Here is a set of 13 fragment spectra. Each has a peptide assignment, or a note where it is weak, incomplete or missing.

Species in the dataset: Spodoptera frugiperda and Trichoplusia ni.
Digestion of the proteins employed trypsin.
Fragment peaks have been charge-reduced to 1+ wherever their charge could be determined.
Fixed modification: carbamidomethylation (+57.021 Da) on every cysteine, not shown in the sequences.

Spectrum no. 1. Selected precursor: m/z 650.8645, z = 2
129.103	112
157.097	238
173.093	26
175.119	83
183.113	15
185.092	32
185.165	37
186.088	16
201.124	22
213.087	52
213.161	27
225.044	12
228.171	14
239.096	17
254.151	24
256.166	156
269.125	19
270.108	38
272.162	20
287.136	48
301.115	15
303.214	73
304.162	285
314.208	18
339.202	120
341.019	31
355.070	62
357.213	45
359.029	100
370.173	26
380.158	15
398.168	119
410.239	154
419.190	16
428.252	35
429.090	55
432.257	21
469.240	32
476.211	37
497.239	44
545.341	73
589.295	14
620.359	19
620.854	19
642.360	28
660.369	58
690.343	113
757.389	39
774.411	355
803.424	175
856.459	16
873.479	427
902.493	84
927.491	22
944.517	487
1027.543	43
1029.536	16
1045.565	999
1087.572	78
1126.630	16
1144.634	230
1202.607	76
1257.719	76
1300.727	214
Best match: [Carbamyl]-LVTAVNDIEKR - 85%
Peak identities:
a1	129.103
b1	157.097
int. TA	173.093
y1	175.119
int. VT-H2O	183.113
int. VT	201.124
a2	228.171
int. VTA-H2O	254.151
b2	256.166
int. VTA	272.162
y2	303.214
b3-H2O	339.202
b3	357.213
b4-H2O	410.239
b4	428.252
y3	432.257
y4	545.341
y5	660.369
y6-NH3	757.389
y6	774.411
y7-NH3	856.459
y7	873.479
y8-NH3	927.491
y8	944.517
y9	1045.565
y10	1144.634
p	1300.727

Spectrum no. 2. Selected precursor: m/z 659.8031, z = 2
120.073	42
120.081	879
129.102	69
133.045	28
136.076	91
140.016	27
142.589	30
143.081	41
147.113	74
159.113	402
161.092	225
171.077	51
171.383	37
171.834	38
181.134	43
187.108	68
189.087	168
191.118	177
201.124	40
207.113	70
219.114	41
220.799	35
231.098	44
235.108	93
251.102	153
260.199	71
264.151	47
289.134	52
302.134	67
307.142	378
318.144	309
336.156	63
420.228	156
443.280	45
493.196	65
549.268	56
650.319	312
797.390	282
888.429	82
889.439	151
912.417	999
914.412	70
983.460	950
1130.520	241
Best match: TSFAN[Deamidated]FTEICK - 99%
Peak identities:
imm F	120.081
y1-H2O	129.102
imm C(cam)	133.045
y1	147.113
a2	161.092
b2-H2O	171.077
b2	189.087
int. FA-CO	191.118
int. SF-CO	207.113
int. FA	219.114
int. TE	231.098
int. SF	235.108
y2-H2O	289.134
y2	307.142
b3-H2O	318.144
b3	336.156
y3	420.228
int. N[Deamidated]FTE	493.196
y4	549.268
y5	650.319
y6	797.390
y7	912.417
y8	983.460
y9	1130.520

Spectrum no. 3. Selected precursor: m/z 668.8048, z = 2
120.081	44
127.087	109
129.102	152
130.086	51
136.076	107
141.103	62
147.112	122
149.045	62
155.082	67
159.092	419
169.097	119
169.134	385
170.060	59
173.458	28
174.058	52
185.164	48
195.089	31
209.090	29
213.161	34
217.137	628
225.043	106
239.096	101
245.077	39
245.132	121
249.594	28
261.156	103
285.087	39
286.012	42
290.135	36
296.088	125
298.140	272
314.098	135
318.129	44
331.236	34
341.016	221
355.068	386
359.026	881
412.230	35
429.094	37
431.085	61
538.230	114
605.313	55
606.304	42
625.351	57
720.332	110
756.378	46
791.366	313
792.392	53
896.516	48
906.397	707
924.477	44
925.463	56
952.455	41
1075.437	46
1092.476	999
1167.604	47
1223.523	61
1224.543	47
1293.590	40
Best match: IMWDAN[Deamidated]CNALK - 90%; alternatively IMWDANCN[Deamidated]ALK - 10%
The fragments leave the site open.
Peak identities, assuming the first:
y1-H2O	129.102
y1-NH3	130.086
y1	147.112
imm W	159.092
a2	217.137
b2	245.132
int. MW	318.129
y3	331.236
y9-NH3^2	538.230
y5	605.313
y6	720.332
y7	791.366
y8	906.397
y9-NH3	1075.437
y9	1092.476
y10	1223.523

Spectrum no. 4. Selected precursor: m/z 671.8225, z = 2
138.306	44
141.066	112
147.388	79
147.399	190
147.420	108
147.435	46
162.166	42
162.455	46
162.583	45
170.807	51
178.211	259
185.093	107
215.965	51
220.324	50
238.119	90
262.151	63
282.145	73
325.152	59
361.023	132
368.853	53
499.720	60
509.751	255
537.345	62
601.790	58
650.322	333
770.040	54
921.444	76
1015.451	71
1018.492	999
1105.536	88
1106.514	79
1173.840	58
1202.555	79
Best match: [Carbamyl]-PPSPSSTNVGSGGR - 40%
Peak identities:
b1	141.066
int. PS	185.093
b2	238.119
int. PSP	282.145
b3	325.152
y11^2	509.751
y13^2	601.790
y10	921.444
y11	1018.492
y12	1105.536

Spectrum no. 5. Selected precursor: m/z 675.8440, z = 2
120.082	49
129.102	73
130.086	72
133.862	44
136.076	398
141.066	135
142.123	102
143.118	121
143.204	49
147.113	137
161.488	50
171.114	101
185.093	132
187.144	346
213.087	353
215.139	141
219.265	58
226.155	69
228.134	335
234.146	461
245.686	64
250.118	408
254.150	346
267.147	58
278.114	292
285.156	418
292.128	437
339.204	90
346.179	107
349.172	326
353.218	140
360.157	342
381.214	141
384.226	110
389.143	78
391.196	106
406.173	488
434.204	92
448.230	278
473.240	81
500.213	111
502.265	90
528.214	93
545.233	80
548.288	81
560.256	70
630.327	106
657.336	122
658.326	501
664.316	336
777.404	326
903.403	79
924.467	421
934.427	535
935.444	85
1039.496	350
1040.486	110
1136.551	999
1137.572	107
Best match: LTPDFLSEVN[Deamidated]SK - 99%
Peak identities:
imm F	120.082
y1-H2O	129.102
y1-NH3	130.086
y1	147.113
a2	187.144
b2	215.139
y2	234.146
y3	349.172
int. PDF	360.157
int. PDFL	473.240
y5-NH3	560.256
y6	664.316
y7	777.404
y8	924.467
y9	1039.496
y10	1136.551

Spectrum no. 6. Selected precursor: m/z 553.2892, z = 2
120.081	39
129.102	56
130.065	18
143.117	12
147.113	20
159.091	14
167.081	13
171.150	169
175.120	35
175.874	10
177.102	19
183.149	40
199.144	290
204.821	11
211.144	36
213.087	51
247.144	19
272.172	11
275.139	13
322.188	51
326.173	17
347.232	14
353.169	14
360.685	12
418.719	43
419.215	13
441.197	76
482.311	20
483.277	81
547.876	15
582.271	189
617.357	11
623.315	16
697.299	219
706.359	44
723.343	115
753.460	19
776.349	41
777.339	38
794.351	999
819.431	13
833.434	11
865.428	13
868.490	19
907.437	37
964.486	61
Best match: VVIPN[Deamidated]MEFR - 99%
Peak identities:
imm F	120.081
a2	171.150
y1	175.120
int. IP-CO	183.149
b2	199.144
int. IP	211.144
int. PN[Deamidated]	213.087
y2	322.188
int. IPN[Deamidated]	326.173
y4	582.271
y5	697.299
y6-H2O	776.349
y6	794.351
y7	907.437

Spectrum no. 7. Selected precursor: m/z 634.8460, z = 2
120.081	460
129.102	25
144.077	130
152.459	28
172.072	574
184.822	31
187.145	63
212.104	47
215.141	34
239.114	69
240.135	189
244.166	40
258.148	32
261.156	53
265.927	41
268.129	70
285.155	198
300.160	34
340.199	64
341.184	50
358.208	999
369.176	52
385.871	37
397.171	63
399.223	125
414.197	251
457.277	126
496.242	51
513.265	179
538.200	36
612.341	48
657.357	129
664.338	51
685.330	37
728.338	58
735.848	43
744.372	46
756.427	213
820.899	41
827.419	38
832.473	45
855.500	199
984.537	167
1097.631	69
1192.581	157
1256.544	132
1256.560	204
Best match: [Carbamyl]-QIEVVEAVPNK - 90%
Peak identities:
y1-H2O	129.102
a1	144.077
b1	172.072
int. PN	212.104
y2	261.156
b2-NH3	268.129
b2	285.155
y3-H2O	340.199
y3-NH3	341.184
y3	358.208
b3-NH3	397.171
int. VVEA	399.223
b3	414.197
y4	457.277
b4-NH3	496.242
b4	513.265
b5	612.341
y6	657.357
y7	756.427
y8	855.500
y9	984.537
y10	1097.631

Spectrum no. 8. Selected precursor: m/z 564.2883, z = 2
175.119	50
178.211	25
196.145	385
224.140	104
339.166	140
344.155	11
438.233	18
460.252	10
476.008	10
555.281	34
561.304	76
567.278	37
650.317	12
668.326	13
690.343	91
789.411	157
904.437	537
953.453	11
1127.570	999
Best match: not identified

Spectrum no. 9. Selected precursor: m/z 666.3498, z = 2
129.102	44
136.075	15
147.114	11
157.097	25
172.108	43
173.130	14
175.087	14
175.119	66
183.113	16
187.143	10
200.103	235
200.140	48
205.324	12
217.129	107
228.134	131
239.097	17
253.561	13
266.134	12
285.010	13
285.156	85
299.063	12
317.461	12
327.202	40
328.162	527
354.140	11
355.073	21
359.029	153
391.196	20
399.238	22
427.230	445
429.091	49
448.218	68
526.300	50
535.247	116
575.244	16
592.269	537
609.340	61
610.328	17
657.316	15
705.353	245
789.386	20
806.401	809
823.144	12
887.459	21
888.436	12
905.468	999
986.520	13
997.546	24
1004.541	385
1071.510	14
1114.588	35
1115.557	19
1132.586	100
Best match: [Carbamyl]-GVQVVTLGSGSER - 90%
Peak identities:
a2	172.108
y1	175.119
b2	200.103
int. VQ-CO	200.140
int. VQ	228.134
int. VQV	327.202
b3	328.162
y3	391.196
a4	399.238
b4	427.230
y4	448.218
b5	526.300
y5	535.247
y6-NH3	575.244
y6	592.269
b6-H2O	609.340
y7	705.353
y8	806.401
y9-H2O	887.459
y9-NH3	888.436
y9	905.468
y10-H2O	986.520
y10	1004.541
y11-H2O	1114.588
y11	1132.586

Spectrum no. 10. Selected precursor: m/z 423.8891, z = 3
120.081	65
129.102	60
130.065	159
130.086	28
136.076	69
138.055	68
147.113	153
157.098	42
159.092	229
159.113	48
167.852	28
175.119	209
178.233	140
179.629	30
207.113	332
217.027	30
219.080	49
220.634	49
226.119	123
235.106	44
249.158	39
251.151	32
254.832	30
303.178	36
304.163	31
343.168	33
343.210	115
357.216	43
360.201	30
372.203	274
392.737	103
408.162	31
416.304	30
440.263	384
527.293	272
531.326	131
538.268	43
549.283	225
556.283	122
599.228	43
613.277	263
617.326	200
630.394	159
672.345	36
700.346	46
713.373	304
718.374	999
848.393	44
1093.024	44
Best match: RSQPSWSPPAR isolated at M+1 - 99%
Peak identities:
imm W	159.092
y1	175.119
y4^2	220.634
y3	343.210
b3	372.203
y4	440.263
y5	527.293
b5-H2O	538.268
b5	556.283
y6	713.373

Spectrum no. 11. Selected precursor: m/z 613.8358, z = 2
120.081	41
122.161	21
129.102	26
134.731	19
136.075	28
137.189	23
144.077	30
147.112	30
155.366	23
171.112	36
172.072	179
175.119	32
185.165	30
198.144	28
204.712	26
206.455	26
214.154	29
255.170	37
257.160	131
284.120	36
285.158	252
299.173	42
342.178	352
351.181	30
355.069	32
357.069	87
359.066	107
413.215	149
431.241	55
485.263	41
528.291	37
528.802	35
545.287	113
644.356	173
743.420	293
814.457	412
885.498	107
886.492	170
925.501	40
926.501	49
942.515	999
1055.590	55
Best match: [Carbamyl]-GALGAAVVNHFK - 90%
Peak identities:
imm F	120.081
y1-H2O	129.102
a2	144.077
y1	147.112
int. LG	171.112
b2	172.072
a3	257.160
b3	285.158
int. GAAV	299.173
b4	342.178
int. VNH	351.181
b5	413.215
y3	431.241
y4	545.287
y5	644.356
y6	743.420
y7	814.457
y8	885.498
y9-NH3	925.501
y9	942.515
y10	1055.590

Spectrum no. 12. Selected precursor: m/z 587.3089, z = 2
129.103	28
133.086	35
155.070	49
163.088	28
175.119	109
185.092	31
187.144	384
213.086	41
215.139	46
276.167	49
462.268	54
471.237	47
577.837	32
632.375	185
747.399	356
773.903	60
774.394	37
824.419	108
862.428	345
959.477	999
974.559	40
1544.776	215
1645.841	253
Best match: TLPDN[Deamidated]GLSSLR - 99%
Peak identities:
y1	175.119
int. PD-CO	185.092
a2	187.144
int. PD	213.086
b2	215.139
y4	462.268
y9-H2O^2	471.237
y6	632.375
y7	747.399
y8	862.428
y9	959.477

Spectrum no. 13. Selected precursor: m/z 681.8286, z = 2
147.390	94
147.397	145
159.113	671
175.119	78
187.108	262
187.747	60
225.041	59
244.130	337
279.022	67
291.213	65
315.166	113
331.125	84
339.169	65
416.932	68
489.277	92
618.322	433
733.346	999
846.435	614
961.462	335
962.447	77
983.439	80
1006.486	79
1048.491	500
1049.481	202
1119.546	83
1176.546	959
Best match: SVGASDIN[Deamidated]ESNIR - 99%
Peak identities:
a2	159.113
y1	175.119
b2	187.108
b3	244.130
b4	315.166
int. ESN	331.125
y4	489.277
y5	618.322
y6	733.346
y7	846.435
y8	961.462
y9	1048.491
y10	1119.546
y11	1176.546